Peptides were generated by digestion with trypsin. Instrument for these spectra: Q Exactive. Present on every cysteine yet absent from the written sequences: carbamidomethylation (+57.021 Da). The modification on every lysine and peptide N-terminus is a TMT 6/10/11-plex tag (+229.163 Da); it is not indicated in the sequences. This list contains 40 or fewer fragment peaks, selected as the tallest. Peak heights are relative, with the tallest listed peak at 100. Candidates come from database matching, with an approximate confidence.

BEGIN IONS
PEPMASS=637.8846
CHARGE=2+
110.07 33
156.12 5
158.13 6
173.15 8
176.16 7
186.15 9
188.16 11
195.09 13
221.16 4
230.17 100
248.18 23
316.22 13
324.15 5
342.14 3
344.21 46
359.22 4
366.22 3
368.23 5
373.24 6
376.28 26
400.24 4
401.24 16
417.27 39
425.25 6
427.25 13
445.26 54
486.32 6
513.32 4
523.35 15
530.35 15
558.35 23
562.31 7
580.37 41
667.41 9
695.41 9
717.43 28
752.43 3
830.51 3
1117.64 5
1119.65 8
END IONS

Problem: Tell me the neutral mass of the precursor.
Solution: Neutral mass = 2 × (m/z − 1.00728) = 1273.755 Da.

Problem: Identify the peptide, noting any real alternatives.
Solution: NTIHGFK
Certainty: 0.99

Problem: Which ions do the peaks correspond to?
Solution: 110.07 = immonium H, 195.09 = HG internal, 230.17 = cleaved tag, 316.22 = a1, 344.21 = b1, 359.22 = y4++, 376.28 = y1, 417.27 = a2, 427.25 = b2-H2O, 445.26 = b2, 523.35 = y2, 530.35 = a3, 558.35 = b3, 580.37 = y3, 667.41 = a4, 695.41 = b4, 717.43 = y4, 752.43 = b5, 830.51 = y5

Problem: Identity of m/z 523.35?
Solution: The identity of the m/z 523.35 peak is y2: the last 2 residues (FK), charge 1+.